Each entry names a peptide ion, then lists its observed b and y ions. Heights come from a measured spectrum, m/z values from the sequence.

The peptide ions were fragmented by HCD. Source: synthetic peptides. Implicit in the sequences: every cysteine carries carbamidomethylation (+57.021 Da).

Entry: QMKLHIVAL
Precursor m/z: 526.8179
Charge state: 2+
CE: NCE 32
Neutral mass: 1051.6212
132.10 : 100% = y1
203.14 : 88% = y2
251.15 : 22% = b4^2
260.11 : 6% = b2
302.21 : 16% = y3
319.68 : 12% = b5^2
376.22 : 37% = b6^2
388.20 : 6% = b3
425.75 : 7% = b7^2
461.27 : 15% = b8^2
501.29 : 8% = b4
552.35 : 13% = y5
638.34 : 57% = b5
751.43 : 31% = b6
793.53 : 15% = y7
850.50 : 10% = b7
924.57 : 5% = y8
END

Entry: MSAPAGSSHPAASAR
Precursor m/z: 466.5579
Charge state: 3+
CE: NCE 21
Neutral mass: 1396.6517
219.08 : 8% = b2
286.66 : 6% = y6^2
290.12 : 9% = b3
470.73 : 6% = y10^2
506.25 : 10% = y11^2
554.78 : 100% = y12^2
572.32 : 8% = y6
590.30 : 36% = y13^2
633.81 : 52% = y14^2
END

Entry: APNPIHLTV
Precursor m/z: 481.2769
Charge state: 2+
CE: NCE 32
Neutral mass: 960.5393
110.07 : 38% = immonium H
118.09 : 23% = y1
169.10 : 53% = b2
219.13 : 78% = y2
283.14 : 17% = b3
315.67 : 28% = b6^2
332.22 : 6% = y3
340.21 : 8% = y6^2
372.21 : 8% = b7^2
397.23 : 3% = y7^2
422.74 : 8% = b8^2
445.76 : 66% = y8^2
469.28 : 72% = y4
493.28 : 19% = b5
582.36 : 8% = y5
630.34 : 45% = b6
679.41 : 100% = y6
743.42 : 12% = b7
793.46 : 40% = y7
844.47 : 4% = b8
890.51 : 6% = y8
END

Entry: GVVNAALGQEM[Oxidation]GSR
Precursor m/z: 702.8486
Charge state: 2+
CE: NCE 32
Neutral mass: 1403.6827
157.10 : 23% = b2
175.12 : 21% = y1
256.17 : 18% = b3
319.17 : 10% = y3
370.21 : 12% = b4
441.25 : 7% = b5
447.21 : 2% = y8^2
466.21 : 6% = y4
512.28 : 7% = b6
518.25 : 3% = y10^2
575.27 : 2% = y11^2
624.80 : 5% = y12^2
625.37 : 4% = b7
723.31 : 12% = y6
780.33 : 100% = y7
893.41 : 70% = y8
964.45 : 57% = y9
1035.49 : 26% = y10
1086.52 : 9% = b11
1143.55 : 3% = b12
1149.53 : 25% = y11
1248.60 : 3% = y12
END

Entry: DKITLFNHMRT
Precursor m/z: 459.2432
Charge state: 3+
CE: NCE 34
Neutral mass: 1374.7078
120.07 : 8% = y1
244.13 : 60% = b2
272.64 : 45% = y4^2
276.17 : 23% = y2
329.66 : 26% = y5^2
357.21 : 28% = b3
403.19 : 68% = y6^2
407.21 : 62% = y3
458.26 : 10% = b4
459.73 : 68% = y7^2
485.26 : 1% = b8^2
510.26 : 100% = y8^2
544.27 : 47% = y4
566.80 : 44% = y9^2
571.34 : 10% = b5
630.85 : 1% = y10^2
658.31 : 54% = y5
718.41 : 2% = b6
805.38 : 57% = y6
832.46 : 1% = b7
918.46 : 23% = y7
1019.51 : 11% = y8
END

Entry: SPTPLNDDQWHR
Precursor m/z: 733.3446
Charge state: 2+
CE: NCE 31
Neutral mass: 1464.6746
175.12 : 18% = y1
185.09 : 28% = b2
286.14 : 15% = b3
312.18 : 13% = y2
485.71 : 8% = y7^2
498.26 : 9% = y3
542.25 : 6% = y8^2
590.78 : 100% = y9^2
626.32 : 21% = y4
641.30 : 14% = y10^2
646.29 : 1% = b11^2
689.83 : 5% = y11^2
741.34 : 16% = y5
840.37 : 1% = b8
856.37 : 13% = y6
970.41 : 48% = y7
1083.50 : 17% = y8
1180.55 : 96% = y9
1281.60 : 20% = y10
END

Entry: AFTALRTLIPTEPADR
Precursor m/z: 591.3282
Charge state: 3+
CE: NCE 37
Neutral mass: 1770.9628
175.12 : 52% = y1
181.10 : 13% = y3^2
219.11 : 20% = b2
229.62 : 8% = y4^2
290.15 : 3% = y2
320.16 : 7% = b3
361.18 : 4% = y3
393.19 : 23% = y7^2
458.24 : 86% = y4
587.28 : 23% = y5
660.38 : 8% = b6
688.33 : 42% = y6
691.39 : 7% = y12^2
726.91 : 9% = y13^2
761.43 : 20% = b7
777.44 : 33% = y14^2
785.38 : 100% = y7
874.51 : 53% = b8
898.46 : 4% = y8
987.60 : 27% = b9
1112.59 : 3% = y10
END

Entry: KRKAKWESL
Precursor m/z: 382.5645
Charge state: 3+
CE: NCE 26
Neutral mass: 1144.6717
132.10 : 58% = y1
219.13 : 14% = y2
285.20 : 4% = b2
399.76 : 6% = b6^2
464.28 : 26% = b7^2
507.80 : 100% = b8^2
END

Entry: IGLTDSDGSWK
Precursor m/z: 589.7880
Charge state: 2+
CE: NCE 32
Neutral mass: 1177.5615
147.11 : 24% = y1
171.11 : 49% = b2
284.20 : 12% = b3
333.19 : 27% = y2
420.22 : 6% = y3
477.25 : 28% = y4
500.27 : 5% = b5
504.74 : 6% = y9^2
592.27 : 10% = y5
679.30 : 38% = y6
794.33 : 54% = y7
895.38 : 100% = y8
1008.46 : 22% = y9
1065.48 : 87% = y10
END

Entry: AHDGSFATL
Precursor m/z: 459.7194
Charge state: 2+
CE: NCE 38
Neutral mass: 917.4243
132.10 : 69% = y1
209.10 : 100% = b2
233.15 : 53% = y2
324.13 : 10% = b3
381.15 : 6% = b4
468.18 : 18% = b5
615.25 : 45% = b6
686.29 : 23% = b7
787.34 : 2% = b8
END

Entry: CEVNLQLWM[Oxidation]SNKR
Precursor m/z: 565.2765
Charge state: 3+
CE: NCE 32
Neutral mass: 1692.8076
175.12 : 97% = y1
290.08 : 100% = b2
389.15 : 33% = b3
419.21 : 26% = y6^2
475.75 : 32% = y7^2
503.19 : 26% = b4
504.29 : 57% = y4
596.32 : 46% = y9^2
616.28 : 25% = b5
651.32 : 80% = y5
653.34 : 73% = y10^2
702.87 : 85% = y11^2
767.40 : 36% = y12^2
837.40 : 84% = y6
950.49 : 66% = y7
1078.55 : 30% = y8
END